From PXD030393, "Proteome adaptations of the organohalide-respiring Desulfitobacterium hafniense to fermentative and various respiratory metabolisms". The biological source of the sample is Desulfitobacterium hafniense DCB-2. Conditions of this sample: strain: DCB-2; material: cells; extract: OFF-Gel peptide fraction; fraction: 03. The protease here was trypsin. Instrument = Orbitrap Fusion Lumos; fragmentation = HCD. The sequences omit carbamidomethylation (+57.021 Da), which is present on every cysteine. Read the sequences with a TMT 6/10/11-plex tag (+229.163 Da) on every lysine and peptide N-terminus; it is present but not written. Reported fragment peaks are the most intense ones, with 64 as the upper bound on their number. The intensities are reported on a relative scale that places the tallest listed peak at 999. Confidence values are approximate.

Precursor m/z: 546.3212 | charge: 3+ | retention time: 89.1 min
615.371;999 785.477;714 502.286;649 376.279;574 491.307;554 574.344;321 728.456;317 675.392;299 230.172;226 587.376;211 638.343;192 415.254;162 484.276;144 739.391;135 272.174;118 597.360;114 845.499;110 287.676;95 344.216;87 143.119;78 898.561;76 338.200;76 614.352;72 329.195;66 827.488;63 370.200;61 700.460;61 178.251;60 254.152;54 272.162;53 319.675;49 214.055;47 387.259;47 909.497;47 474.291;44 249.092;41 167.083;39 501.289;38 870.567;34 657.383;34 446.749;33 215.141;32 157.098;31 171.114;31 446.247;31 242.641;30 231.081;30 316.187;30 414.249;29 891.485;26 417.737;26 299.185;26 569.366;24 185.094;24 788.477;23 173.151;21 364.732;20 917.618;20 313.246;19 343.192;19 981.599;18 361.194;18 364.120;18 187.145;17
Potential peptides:
1. NASLIGLTM[Oxidation]DK (prob. 0.99)
Modifications: oxidation on M9
Calculated mass: 1635.9271 Da
Precursor mass error: +8.9 ppm
Backbone bonds with an ion: 10 of 10
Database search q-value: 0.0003
Protein match: Dihydropteroate synthase DHPS (Dhaf_2792, B8FX97)
Residues: 118-128
Taxon: Desulfitobacterium hafniense
Annotated peaks:
615.371;999[b4] 785.477;714[b6] 502.286;649[b3] 376.279;574[y1] 491.307;554[y2] 574.344;321[y3-CH4SO] 728.456;317[b5] 675.392;299[y4-CH4SO] 230.172;226[whole tag] 587.376;211[a4] 638.343;192[y3] 415.254;162[b2] 484.276;144[b3-H2O] 739.391;135[y4] 272.174;118[unknown] 597.360;114[b4-H2O] 845.499;110[y6-CH4SO] 287.676;95[y3-CH4SO^2] 344.216;87[b1] 143.119;78[int(IG-CO)] 898.561;76[b7] 338.200;76[y4-CH4SO^2] 614.352;72[unknown] 329.195;66[unknown] 827.488;63[unknown] 370.200;61[y4^2] 700.460;61[a5] 178.251;60[unknown] 254.152;54[int(ASL-H2O)] 272.162;53[int(ASL)] 319.675;49[y3^2] 214.055;47[unknown] 387.259;47[a2] 909.497;47[y6] 474.291;44[a3] 249.092;41[int(TM[Oxidation])] 167.083;39[unknown] 501.289;38[unknown] 870.567;34[a7] 657.383;34[unknown] 446.749;33[y6-H2O^2 M+1] 215.141;32[int(LT)] 157.098;31[unknown] 171.114;31[int(IG)] 446.247;31[y6-H2O^2] 242.641;30[unknown] 231.081;30[int(TM[Oxidation]-H2O)] 316.187;30[unknown] 414.249;29[unknown] 891.485;26[y6-H2O] 417.737;26[y5-H2O^2] 299.185;26[unknown] 569.366;24[unknown] 185.094;24[unknown] 788.477;23[y5-CH4SO] 173.151;21[unknown] 364.732;20[unknown] 917.618;20[unknown] 313.246;19[unknown] 343.192;19[unknown] 981.599;18[b8-H2O] 361.194;18[y4-H2O^2] 364.120;18[int(TM[Oxidation]D)] 187.145;17[int(LT-CO)]